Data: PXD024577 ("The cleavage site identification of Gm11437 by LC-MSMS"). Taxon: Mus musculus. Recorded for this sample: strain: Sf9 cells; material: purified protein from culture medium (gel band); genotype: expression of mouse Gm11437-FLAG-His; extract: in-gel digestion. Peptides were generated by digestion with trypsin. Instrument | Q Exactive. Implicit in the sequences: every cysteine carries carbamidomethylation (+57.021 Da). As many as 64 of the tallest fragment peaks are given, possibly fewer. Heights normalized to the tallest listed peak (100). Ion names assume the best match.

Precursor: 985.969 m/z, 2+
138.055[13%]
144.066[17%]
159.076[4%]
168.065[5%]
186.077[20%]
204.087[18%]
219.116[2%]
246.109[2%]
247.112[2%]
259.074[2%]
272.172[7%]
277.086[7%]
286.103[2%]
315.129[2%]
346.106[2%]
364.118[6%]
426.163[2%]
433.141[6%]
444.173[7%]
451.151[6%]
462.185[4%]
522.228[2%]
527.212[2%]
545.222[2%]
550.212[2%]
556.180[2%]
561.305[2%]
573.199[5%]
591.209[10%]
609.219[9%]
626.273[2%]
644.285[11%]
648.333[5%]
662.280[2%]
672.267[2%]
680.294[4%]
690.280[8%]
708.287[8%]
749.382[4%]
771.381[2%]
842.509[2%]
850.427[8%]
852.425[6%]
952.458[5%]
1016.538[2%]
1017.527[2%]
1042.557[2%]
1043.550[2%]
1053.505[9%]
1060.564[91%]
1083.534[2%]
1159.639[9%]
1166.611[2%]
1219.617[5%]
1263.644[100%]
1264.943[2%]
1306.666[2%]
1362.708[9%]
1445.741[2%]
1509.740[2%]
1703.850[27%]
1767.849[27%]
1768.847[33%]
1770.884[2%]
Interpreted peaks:
272.17  y2
561.31  y5
648.33  y6
749.38  y7
850.43  y8
1060.56  y10
1159.64  y11
1306.67  y12
159.08  b2
246.11  b3
462.19  b5
609.22  b6
708.29  b7
1042.56  y10-H2O
315.13  b4-H2O
444.17  b5-H2O
545.22  b6-CH4SO
591.21  b6-H2O
644.29  b7-CH4SO
690.28  b7-H2O
680.29  a7
138.06  oxonium HexNAc fragment
144.07  oxonium HexNAc fragment
168.07  oxonium HexNAc-2H2O
186.08  oxonium HexNAc-H2O
204.09  oxonium HexNAc
1767.85  Y0
219.12  internal-M[Oxidation]V-CO
247.11  internal-M[Oxidation]V
259.07  internal-EM[Oxidation]-H2O
277.09  internal-EM[Oxidation]
346.11  internal-SEM[Oxidation]-H2O
364.12  internal-SEM[Oxidation]
451.15  internal-SSEM[Oxidation]
1768.85  Y0 isotope
Proposed peptides:
  SASSEM[Oxidation]VPITTSSTTPR plus O-linked sugar of composition HexNAc1 (+203.079 Da), site not determined | 90%
Neutral mass: 1969.923 Da